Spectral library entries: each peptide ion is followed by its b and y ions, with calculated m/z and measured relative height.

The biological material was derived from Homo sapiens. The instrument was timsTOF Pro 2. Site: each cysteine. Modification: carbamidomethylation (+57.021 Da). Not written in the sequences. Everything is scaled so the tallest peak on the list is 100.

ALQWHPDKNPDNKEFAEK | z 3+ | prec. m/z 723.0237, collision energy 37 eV
313.187 : 82 <b3>; 347.193 : 66 <y3>; 494.261 : 69 <y4>; 499.266 : 33 <b4>; 539.264 : 55 <y9(2+)>; 545.775 : 51 <b9(2+)>; 596.286 : 42 <y10(2+)>; 623.304 : 15 <y5>; 636.325 : 41 <b5>; 651.815 : 55 <b11(2+)>
751.398 : 23 <y6>; 766.373 : 78 <y13(2+)>; 834.902 : 100 <y14(2+)>; 837.405 : 14 <b14(2+)>; 848.405 : 21 <b7>; 865.441 : 33 <y7>; 910.939 : 35 <b15(2+)>; 927.942 : 55 <y15(2+)>; 946.458 : 12 <b16(2+)>; 976.500 : 24 <b8>
980.468 : 36 <y8>; 991.971 : 12 <y16(2+)>; 1010.979 : 58 <b17(2+)>; 1077.521 : 44 <y9>; 1090.543 : 12 <b9>; 1191.564 : 28 <y10>; 1434.686 : 12 <y12>

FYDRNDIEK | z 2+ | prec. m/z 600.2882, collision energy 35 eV
276.155 : 51 <y2>; 311.139 : 50 <b2>; 696.310 : 64 <b5>; 774.410 : 12 <y6>; 811.337 : 100 <b6>; 889.437 : 81 <y7>; 924.421 : 47 <b7>; 1052.501 : 10 <y8>; 1053.464 : 62 <b8>

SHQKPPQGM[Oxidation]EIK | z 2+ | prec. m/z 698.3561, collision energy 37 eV
225.098 : 90 <b2>; 353.157 : 70 <b3>; 481.252 : 87 <b4>; 593.296 : 59 <y5>; 675.357 : 26 <b6>; 818.408 : 100 <y7>; 915.460 : 37 <y8>; 1043.555 : 96 <y9>; 1136.515 : 30 <b10>

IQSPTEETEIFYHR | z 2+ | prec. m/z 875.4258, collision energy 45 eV
242.150 : 99 <b2>; 312.178 : 86 <y2>; 329.182 : 100 <b3>; 475.241 : 75 <y3>; 622.310 : 77 <y4>; 735.394 : 74 <y5>; 785.368 : 68 <b7>; 864.436 : 62 <y6>; 886.415 : 46 <b8>; 965.484 : 81 <y7>
1015.458 : 54 <b9>; 1128.542 : 43 <b10>; 1223.569 : 92 <y9>; 1421.670 : 26 <y11>; 1508.702 : 11 <y12>